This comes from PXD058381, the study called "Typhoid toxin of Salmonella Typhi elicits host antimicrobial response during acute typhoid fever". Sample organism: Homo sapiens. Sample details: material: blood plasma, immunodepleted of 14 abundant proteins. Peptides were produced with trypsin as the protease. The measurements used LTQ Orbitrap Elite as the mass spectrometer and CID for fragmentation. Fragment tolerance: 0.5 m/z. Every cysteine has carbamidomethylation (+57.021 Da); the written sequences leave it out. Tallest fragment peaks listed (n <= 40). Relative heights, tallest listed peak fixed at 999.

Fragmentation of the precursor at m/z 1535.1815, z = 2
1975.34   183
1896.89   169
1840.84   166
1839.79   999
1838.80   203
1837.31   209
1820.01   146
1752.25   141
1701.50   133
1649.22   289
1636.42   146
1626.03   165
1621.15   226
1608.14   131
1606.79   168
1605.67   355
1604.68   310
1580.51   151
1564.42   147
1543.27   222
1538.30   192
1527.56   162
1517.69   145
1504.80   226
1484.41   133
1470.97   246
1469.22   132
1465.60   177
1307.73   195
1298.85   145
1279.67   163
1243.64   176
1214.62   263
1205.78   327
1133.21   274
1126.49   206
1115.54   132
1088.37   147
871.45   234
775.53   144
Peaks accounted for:
m/z 775.53: y8
m/z 1243.64: y12
m/z 1517.69: y14 +CN
m/z 1604.68: y15 +S
m/z 1838.80: y17 +SF
m/z 1133.21: y21++
m/z 1465.60: b12
m/z 1205.78: y22-H2O++
m/z 1214.62: b10-NH3 or y22++
m/z 1605.67: y15 13C
ID: YTTFEYPN[+0.9840]TISFSCNTGFYLNGADSAK (confidence 0.60) or YTTFEYPNTISFSCN[+0.9840]TGFYLNGADSAK (confidence 0.15)
The doubt is over which residue is modified.
Observed mass: 3068.348 Da